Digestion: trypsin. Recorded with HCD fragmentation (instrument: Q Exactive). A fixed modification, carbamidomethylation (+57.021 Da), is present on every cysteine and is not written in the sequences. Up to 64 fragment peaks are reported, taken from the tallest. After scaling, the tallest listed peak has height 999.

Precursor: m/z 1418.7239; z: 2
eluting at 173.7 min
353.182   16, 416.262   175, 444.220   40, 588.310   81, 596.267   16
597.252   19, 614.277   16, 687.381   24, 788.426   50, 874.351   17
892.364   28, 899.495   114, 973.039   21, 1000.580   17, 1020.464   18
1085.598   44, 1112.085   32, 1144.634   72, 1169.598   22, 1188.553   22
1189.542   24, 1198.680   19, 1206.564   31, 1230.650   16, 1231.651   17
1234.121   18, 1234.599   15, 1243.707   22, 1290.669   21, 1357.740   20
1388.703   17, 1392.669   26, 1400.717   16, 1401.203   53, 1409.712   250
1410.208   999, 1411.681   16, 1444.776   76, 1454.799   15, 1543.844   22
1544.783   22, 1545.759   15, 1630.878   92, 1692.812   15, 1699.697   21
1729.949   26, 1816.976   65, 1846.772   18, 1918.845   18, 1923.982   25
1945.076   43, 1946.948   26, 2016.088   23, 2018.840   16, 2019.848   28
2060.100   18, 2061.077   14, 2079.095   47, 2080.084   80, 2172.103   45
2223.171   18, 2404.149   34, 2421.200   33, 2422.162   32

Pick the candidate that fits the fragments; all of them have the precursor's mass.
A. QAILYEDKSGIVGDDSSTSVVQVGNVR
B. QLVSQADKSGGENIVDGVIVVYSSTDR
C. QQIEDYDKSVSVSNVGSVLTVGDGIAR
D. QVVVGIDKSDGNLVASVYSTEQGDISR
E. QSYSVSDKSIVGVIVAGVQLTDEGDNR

C, sequence QQIEDYDKSVSVSNVGSVLTVGDGIAR. Series b and y, matched ions: 0 for A, 1 for B, 28 for C, 0 for D and 0 for E.

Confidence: 99%
Ion assignments:
* 353.18 = b3-NH3
* 416.26 = y4
* 588.31 = y6
* 596.27 = b5-H2O
* 597.25 = b5-NH3
* 614.28 = b5
* 687.38 = y7
* 788.43 = y8
* 874.35 = b7-H2O
* 892.36 = b7
* 973.04 = y20++
* 1000.58 = y10
* 1020.46 = b8
* 1112.09 = y22++
* 1144.63 = y12
* 1169.60 = y23++
* 1188.55 = b10-H2O
* 1189.54 = b10-NH3
* 1206.56 = b10
* 1234.12 = y24++
* 1243.71 = y13
* 1290.67 = y25++
* 1357.74 = y14
* 1392.67 = b12
* 1409.71 = parent-H2O++
* 1410.21 = parent-NH3++
* 1444.78 = y15
* 1543.84 = y16
* 1630.88 = y17
* 1692.81 = b15
* 1729.95 = y18
* 1816.98 = y19
* 1945.08 = y20
* 2060.10 = y21
* 2223.17 = y22
* 2404.15 = b23-NH3
* 2421.20 = b23